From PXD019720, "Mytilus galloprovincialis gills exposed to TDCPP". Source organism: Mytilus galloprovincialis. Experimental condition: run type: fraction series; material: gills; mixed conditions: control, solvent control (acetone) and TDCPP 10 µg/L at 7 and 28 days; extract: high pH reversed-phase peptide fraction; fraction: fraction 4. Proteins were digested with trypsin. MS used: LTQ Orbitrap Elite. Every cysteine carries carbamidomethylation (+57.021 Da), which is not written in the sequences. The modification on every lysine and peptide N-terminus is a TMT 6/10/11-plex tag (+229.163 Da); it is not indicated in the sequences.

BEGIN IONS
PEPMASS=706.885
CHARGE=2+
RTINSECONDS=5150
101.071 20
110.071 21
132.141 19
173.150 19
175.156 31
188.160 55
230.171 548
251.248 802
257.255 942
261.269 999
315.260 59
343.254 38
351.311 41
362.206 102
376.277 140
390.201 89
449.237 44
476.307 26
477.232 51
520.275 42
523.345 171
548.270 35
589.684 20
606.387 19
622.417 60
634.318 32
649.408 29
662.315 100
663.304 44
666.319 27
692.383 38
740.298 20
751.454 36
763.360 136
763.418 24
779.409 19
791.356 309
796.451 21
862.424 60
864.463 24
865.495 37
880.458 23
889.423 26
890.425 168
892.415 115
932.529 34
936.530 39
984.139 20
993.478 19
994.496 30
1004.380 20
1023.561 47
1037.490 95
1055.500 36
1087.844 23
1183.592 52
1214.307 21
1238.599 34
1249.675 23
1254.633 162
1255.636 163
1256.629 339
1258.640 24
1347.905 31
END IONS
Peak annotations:
376.277	y1
523.345	y2
622.417	y3
751.454	y4
865.495	y5
936.530	y6
1023.561	y7
390.201	b1
477.232	b2
548.270	b3
662.315	b4
791.356	b5
890.425	b6
1037.490	b7
362.206	a1
449.237	a2
520.275	a3
634.318	a4
763.360	a5
862.424	a6
230.171	cleaved tag
Call: CSANEVFK (prob. 0.99)
Theoretical neutral mass: 1411.7535 Da; Matched intensity: 34%; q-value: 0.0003; Protein match: Uncharacterized protein (MGAL_10B087800, A0A8B6HRU8); Species: Mytilus galloprovincialis; Precursor neutral mass: 1411.755 Da; Residues whose order the peaks leave open: none